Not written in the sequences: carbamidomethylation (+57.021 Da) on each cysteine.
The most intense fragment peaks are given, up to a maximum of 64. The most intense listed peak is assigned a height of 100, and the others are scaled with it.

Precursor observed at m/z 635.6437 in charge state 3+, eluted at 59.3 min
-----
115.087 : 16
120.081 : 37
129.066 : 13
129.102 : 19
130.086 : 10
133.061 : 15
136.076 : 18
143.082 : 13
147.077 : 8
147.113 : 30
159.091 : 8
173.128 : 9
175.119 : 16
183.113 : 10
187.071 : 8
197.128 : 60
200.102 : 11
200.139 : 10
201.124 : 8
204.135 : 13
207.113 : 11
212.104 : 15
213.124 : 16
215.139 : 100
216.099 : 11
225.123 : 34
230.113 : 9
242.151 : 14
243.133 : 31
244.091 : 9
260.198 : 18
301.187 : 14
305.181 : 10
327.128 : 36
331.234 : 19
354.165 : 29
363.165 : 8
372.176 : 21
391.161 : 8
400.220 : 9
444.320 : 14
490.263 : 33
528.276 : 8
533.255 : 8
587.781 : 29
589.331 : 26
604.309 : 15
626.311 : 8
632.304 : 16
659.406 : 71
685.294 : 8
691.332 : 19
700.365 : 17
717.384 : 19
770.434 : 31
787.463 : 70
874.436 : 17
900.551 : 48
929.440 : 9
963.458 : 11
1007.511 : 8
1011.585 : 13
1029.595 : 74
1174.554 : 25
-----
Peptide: AAVDAGFVPNDMQVGQTGK [high]
Elemental formula: C81H129N23O28S
Theoretical neutral mass: 1903.9098 Da
Mass error: -0.3 ppm
Matched intensity: 31%
Bonds covered: 11 of 18
Protein match: Electron transfer flavoprotein subunit alpha, mitochondrial (ETFA, P13804)
Residues: 250-268
Measured neutral mass: 1903.909 Da
Order taken from the database: D4-F7, P9-N10, D11-M12, G15-Q16
Peak annotations: a2 at 115.087, immonium F at 120.081, y1-H2O at 129.102, y1-NH3 at 130.086, b2 at 143.082, y1 at 147.113, y2 at 204.135, b3 at 242.151, internal DAG at 244.091, y3 at 305.181, internal PND at 327.128, internal DAGF at 391.161, y5 at 490.263, y11++ at 587.781, y6 at 589.331, a7 at 604.309, b7 at 632.304, internal PNDMQV at 685.294, y7-NH3 at 700.365, y7 at 717.384, y9 at 963.458, y11 at 1174.554

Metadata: The sample was obtained from Homo sapiens. Recorded for this sample: material: laser-microdissected kidney biopsy tissue (FFPE); clinical group: idiopathic nephrotic syndrome. The protease used was trypsin. Acquisition: HCD on Orbitrap Exploris 480.